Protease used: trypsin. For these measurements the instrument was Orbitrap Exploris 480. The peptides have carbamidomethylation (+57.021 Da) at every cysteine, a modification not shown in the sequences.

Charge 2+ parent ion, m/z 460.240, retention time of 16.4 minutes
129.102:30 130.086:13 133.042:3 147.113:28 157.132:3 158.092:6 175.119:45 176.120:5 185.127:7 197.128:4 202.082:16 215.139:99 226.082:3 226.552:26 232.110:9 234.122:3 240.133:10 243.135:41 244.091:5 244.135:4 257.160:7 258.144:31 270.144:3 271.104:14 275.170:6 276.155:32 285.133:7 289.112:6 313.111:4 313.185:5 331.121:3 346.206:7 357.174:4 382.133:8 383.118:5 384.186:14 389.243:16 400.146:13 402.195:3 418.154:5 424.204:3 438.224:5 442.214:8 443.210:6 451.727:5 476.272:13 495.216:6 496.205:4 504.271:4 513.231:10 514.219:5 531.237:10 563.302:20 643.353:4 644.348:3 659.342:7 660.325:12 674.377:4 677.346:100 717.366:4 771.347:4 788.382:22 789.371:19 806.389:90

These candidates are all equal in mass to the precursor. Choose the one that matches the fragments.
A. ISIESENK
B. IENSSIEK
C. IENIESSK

Candidate B. b and y ions matched: 2 for A, 10 for B and 6 for C.

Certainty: 99%
Marked peaks: 129.102 (y1-H2O), 130.086 (y1-NH3), 147.113 (y1), 202.082 (int(NS)), 215.139 (a2), 226.082 (int(EN-H2O)), 243.135 (b2), 244.091 (int(EN)), 258.144 (y2-H2O), 271.104 (int(NSS-H2O)), 276.155 (y2), 289.112 (int(NSS)), 357.174 (b3), 389.243 (y3), 418.154 (int(ENSS)), 451.727 (precursor-NH3++), 476.272 (y4), 513.231 (b5-H2O), 514.219 (b5-NH3), 531.237 (b5), 563.302 (y5), 659.342 (y6-H2O), 660.325 (y6-NH3), 677.346 (y6), 788.382 (y7-H2O), 789.371 (y7-NH3), 806.389 (y7)